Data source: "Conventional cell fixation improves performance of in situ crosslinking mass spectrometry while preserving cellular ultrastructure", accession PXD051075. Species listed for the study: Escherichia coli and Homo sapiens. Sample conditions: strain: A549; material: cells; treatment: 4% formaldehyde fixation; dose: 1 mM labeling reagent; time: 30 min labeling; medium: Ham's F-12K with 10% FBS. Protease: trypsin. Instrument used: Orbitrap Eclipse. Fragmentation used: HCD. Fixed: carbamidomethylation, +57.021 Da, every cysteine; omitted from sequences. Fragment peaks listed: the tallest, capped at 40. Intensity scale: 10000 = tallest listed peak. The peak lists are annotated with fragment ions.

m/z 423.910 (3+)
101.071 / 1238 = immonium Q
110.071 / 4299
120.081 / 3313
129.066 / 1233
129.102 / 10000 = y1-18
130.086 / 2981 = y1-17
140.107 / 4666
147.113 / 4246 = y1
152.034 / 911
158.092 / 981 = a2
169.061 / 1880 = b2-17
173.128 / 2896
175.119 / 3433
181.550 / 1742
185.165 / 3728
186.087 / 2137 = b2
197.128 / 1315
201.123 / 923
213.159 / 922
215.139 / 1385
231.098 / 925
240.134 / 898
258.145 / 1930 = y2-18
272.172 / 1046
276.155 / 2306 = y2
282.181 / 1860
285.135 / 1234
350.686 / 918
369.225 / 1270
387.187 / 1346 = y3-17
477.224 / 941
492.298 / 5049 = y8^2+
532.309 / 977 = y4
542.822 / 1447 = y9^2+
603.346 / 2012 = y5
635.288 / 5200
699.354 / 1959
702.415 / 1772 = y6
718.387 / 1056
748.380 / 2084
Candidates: {"GQTPK[+56.0262]VAKQEK": "90%"}
Mods: propionylation on K5
Backbone bonds with an ion: 7 of 10
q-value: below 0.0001
Protein match: Ubiquitin-like FUBI-ribosomal protein eS30 fusion protein (FAU, P62861)
Position in protein: 88-98
Taxon: Homo sapiens
Neutral mass: 1268.708 Da
Residues the ladder does not order: G1-Q2, P4-K5, K8-Q9